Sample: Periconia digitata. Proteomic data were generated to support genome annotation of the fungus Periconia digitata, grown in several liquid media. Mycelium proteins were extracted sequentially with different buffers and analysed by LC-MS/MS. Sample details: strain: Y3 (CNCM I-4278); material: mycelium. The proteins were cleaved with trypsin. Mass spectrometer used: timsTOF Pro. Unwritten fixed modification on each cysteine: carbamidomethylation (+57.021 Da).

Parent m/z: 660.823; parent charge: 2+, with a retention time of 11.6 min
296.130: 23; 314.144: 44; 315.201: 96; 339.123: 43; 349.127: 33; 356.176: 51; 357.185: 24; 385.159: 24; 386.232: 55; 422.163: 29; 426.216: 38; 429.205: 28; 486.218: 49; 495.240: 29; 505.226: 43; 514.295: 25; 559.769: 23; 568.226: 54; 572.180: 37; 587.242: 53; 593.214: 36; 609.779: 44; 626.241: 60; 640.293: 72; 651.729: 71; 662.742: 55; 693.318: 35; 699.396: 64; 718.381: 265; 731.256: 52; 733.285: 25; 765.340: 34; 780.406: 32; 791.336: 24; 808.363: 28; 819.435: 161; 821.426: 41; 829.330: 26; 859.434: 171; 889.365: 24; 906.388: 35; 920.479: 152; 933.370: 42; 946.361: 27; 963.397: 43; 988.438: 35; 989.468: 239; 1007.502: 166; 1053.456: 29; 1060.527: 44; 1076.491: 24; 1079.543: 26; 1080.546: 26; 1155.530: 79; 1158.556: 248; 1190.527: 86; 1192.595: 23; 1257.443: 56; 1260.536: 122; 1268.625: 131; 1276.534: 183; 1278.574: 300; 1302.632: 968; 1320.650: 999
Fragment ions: 296.13 is b3-H2O, 314.14 is b3, 315.20 is y3, 386.23 is y4, 514.30 is y6, 718.38 is y8, 819.44 is y9, 920.48 is y10, 988.44 is b11-H2O, 1007.50 is y11, 1060.53 is y12-H2O, 1192.60 is y13, 1320.65 is precursor
Interpretation: QNASTTGFGAAPAK - almost certain, 99%
Molecular formula: C56H89N17O20
Monoisotopic mass: 1319.6470 Da
From protein: RRM domain-containing protein (PDIGIT_LOCUS14692, A0A9W4XUU8)
Taxon: Periconia digitata
Precursor neutral mass: 1319.631 Da
Stretches of unproven order: N2-A3, G7-F8, G9-A10, P12-K14